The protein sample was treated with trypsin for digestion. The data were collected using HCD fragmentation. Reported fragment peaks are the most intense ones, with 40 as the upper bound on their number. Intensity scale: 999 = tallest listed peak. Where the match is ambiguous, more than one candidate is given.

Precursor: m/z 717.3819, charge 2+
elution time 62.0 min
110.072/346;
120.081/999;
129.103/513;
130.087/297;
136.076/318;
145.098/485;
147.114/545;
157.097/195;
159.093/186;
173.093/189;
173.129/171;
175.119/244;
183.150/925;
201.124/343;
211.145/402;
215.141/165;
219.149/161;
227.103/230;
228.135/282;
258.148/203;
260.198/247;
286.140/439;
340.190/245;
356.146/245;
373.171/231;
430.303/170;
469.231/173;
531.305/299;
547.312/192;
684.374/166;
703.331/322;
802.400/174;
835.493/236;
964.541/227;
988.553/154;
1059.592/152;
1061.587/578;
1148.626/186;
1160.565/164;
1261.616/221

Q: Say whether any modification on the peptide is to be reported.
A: No reportable modification.

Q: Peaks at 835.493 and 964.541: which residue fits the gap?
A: The residue mass of glutamate (E) is 129.043, which matches the gap of 129.048.

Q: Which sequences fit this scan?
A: GDISPEELYAVIK
Confidence in the match: 99%

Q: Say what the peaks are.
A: 1061.587 -> y9, 147.114 -> y1, 129.103 -> y1-H2O, 286.140 -> b3, 703.331 -> internal-PEELYA, 136.076 -> immonium Y, 531.305 -> y9++, 130.087 -> y1-NH3, 260.198 -> y2, 356.146 -> internal-PEE, 835.493 -> y7, 373.171 -> b4, 964.541 -> y8, 258.148 -> a3, 1148.626 -> y10, 469.231 -> internal-PEEL, 430.303 -> y4

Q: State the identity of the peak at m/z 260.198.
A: For m/z 260.198, the assignment is y2: the last 2 residues (IK), charge 1+.